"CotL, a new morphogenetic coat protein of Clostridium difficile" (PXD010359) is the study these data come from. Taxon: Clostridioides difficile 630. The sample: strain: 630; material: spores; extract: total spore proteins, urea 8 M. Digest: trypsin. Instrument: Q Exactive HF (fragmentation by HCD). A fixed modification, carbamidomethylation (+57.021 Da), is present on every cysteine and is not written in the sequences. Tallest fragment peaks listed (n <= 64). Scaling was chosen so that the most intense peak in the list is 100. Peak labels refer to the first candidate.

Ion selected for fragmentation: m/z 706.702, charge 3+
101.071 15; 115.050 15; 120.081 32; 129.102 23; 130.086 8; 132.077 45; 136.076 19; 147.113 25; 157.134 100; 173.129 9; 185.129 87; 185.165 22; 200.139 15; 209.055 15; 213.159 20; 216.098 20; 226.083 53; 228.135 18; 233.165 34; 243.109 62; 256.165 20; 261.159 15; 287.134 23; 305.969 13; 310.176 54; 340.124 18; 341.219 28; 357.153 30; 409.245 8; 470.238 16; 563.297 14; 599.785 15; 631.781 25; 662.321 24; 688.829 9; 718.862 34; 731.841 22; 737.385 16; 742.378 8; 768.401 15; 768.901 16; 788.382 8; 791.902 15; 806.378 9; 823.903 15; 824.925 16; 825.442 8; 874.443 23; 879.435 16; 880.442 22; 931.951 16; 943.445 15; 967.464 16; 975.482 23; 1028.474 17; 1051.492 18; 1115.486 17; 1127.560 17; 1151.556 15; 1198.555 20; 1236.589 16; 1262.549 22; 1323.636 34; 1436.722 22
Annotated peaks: y1 +K (147.113); y2 +Y (310.176); y3 +V (409.245); y6 +DNV (737.385); y7 +H (874.443); y8 +T (975.482); y10 +NF (1236.589); y11 +S (1323.636); y11^2 (662.321); y12 +I (1436.722); y12^2 (718.862); y13^2 +V (768.401); b2 +NQ (243.109); b3 +N (357.153); b4 +L (470.238); y1-H2O (129.102); y1-NH3 (130.086); b2-NH3 (226.083); b3-NH3 (340.124); int NLL (341.219); immonium Q (101.071); immonium F (120.081); immonium Y (136.076); y13^2 M+1 (768.901)
Peptide call: NQNLLVISNFTHDNVVYK
Confidence in the match: low, 50%
Close rivals: NQNILVISNFTHDNVVYK [low, 50%]
Mass alone cannot separate the I and L versions.
Measured neutral mass: 2117.084 Da
Likely interfering peptide: ALASQALSIFGDHQDVM(+15.99)AAR, 3+, precursor 706.35. Ions: b2 (185.129); b3 (256.165); y5 (563.297); y8 (943.445); y10 (1115.486)